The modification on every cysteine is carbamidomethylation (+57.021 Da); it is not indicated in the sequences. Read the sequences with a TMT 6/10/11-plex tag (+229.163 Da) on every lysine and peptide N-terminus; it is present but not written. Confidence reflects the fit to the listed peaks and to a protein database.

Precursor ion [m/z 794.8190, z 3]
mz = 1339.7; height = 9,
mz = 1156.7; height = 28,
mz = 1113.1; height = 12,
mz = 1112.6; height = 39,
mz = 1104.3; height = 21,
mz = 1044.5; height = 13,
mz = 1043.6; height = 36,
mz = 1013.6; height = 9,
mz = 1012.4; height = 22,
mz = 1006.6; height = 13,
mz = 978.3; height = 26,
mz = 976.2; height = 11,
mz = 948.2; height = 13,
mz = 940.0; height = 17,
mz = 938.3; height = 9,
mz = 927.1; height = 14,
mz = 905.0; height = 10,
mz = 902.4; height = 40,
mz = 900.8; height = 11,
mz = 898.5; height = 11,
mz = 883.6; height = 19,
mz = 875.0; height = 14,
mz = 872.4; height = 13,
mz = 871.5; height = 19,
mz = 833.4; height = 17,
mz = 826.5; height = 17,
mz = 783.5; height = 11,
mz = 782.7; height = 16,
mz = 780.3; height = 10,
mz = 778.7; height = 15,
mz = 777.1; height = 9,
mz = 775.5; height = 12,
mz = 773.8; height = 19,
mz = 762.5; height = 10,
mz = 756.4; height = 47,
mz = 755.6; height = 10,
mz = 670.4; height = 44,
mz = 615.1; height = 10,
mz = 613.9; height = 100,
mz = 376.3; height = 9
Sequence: QGKPLEDLPLSELQK 99%
PTMs: only the fixed ones
Molecular formula: C99[13C]12H187N22[15N]3O31
Monoisotopic mass: 2381.4138 Da
Error: +8.9 ppm
Backbone bonds with an ion: 6 of 14
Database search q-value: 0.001
Protein match: Argininosuccinate lyase (argH, P11447)
Protein positions: 398-412
Measured neutral mass: 2381.435 Da
Marked peaks: 376.3 [y1], 613.9 [b7²⁺], 670.4 [b8²⁺], 775.5 [b10²⁺], 833.4 [y5], 883.6 [b12²⁺], 940.0 [b13²⁺], 1043.6 [y7], 1044.5 [y7+i], 1156.7 [y8], 1339.7 [b8]

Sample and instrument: The material is from Escherichia coli. Recorded for this sample: strain: DH5-alpha; material: cell lysate digest; medium: LB broth. Protease for the digest: trypsin. Spectra were acquired by CID fragmentation; the instrument was Orbitrap Fusion. The fragment scans are low resolution (about ±0.5 m/z).